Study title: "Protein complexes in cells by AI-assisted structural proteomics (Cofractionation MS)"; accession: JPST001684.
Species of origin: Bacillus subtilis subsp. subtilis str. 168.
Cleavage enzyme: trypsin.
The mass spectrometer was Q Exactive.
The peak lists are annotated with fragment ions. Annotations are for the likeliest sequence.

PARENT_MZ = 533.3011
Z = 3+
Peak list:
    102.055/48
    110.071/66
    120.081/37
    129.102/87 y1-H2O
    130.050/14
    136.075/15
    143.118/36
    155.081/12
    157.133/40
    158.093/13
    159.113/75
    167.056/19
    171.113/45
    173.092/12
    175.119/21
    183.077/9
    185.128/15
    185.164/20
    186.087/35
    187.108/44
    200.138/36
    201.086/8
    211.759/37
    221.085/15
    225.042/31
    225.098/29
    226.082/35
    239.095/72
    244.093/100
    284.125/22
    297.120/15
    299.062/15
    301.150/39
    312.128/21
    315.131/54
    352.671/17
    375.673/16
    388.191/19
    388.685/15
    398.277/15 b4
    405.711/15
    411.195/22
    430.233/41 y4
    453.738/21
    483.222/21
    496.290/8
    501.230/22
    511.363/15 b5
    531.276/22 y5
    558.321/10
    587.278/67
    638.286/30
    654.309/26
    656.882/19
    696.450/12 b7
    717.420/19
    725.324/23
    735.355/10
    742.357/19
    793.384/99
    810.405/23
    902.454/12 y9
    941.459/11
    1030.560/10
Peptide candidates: {"KVAVIGQSGNLTPADK": "80%"}